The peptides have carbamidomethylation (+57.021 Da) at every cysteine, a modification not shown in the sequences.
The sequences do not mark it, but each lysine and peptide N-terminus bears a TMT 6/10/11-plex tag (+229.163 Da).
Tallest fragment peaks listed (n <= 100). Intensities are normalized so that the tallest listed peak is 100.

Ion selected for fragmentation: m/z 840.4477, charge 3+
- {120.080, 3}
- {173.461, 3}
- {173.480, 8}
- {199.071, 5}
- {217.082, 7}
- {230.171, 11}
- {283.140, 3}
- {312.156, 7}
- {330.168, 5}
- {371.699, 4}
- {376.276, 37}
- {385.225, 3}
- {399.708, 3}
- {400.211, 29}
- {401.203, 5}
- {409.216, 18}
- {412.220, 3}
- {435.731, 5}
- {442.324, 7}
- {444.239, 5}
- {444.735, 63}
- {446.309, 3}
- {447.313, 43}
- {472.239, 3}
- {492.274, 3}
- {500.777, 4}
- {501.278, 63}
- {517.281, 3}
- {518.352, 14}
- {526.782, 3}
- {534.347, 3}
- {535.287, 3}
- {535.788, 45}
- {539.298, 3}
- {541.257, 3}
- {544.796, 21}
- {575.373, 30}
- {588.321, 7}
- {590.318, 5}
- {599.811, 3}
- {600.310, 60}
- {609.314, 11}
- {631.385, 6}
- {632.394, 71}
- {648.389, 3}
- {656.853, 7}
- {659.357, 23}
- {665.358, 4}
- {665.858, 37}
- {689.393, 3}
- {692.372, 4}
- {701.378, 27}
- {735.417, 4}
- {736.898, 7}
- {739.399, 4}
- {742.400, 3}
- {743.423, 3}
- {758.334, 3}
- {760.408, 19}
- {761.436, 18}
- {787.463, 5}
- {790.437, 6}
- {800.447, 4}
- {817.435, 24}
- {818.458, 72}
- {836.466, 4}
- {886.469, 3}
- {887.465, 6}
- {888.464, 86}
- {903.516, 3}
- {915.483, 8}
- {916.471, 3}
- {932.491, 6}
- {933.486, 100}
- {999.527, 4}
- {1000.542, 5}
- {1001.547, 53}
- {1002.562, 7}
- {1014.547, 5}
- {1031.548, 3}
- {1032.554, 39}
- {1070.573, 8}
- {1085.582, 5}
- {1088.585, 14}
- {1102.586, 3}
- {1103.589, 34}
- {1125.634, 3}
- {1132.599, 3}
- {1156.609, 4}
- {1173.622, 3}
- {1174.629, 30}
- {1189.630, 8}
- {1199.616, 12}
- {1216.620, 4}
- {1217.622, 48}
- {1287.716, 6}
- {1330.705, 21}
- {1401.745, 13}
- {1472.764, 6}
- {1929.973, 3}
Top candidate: LVPTM(ox)LSSDPTNDITVGSASLR
Match probability: 0.90
Molecular formula: C104[13C]4H184N27[15N]O38S | Precursor mass error: +2.4 ppm | Matched intensity: 9% | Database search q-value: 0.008 | Observed mass: 2518.321 Da
Labelled peaks: 590.32 -> y6, 689.39 -> y7, 790.44 -> y8, 903.52 -> y9, 1132.60 -> y11, 1330.71 -> y13, 665.86 -> y13^2+, 442.32 -> b2, 787.46 -> b5, 1189.63 -> b9, 1929.97 -> b16, 1000.54 -> y10-H2O, 500.78 -> y10-H2O^2+, 1216.62 -> y12-NH3, 656.85 -> y13-H2O^2+, 1125.63 -> b9-CH4SO, 230.17 -> tag ion

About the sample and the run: The sample is from Chlamydomonas reinhardtii. Sample conditions: material: extracellular vesicles from culture medium. The peptides come from proteins digested with trypsin. Run on Orbitrap Fusion, fragmented with HCD.